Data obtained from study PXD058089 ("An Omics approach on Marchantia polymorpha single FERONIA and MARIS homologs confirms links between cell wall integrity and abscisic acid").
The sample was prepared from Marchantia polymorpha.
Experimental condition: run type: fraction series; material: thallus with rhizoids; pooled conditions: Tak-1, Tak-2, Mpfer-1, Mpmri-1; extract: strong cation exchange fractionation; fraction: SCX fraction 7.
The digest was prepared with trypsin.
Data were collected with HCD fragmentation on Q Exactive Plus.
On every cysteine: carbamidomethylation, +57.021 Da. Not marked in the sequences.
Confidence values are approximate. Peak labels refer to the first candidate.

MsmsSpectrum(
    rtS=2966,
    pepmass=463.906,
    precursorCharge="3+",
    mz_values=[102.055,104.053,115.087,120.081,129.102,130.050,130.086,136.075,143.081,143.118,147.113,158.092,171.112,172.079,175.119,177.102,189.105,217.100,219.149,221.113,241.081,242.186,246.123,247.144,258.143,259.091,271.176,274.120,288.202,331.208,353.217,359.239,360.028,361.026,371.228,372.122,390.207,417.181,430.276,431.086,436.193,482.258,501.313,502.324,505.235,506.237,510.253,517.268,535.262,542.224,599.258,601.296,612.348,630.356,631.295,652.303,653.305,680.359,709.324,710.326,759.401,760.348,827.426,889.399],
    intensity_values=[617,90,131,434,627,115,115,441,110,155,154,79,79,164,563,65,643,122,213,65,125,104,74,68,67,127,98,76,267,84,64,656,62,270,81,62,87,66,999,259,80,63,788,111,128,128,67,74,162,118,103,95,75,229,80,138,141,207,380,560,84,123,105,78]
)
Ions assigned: [(175.12, "y1 +R"), (288.20, "y2 +L"), (359.24, "y3 +A"), (430.28, "y4 +A"), (501.31, "y5 +A"), (630.36, "y6 +E"), (759.40, "y7 +E"), (242.19, "b2 +LK"), (371.23, "b3 +E"), (760.35, "b6 +MEE"), (889.40, "b7 +E"), (158.09, "y1-NH3"), (271.18, "y2-NH3"), (612.35, "y6-H2O"), (353.22, "b3-H2O"), (436.19, "b7-H2O^2"), (102.06, "Imm-E"), (104.05, "Imm-M")]
Suggested sequence: LKEMEEEAAALR [confident, 99%]
Modified residues: none | Formula: C58H100N16O21S | Calculated mass: 1388.6970 Da | Explained intensity: 40% | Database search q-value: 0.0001 | Organism: Marchantia polymorpha | Measured neutral mass: 1388.696 Da | Order not shown by the fragments: L1-K2, M4-E5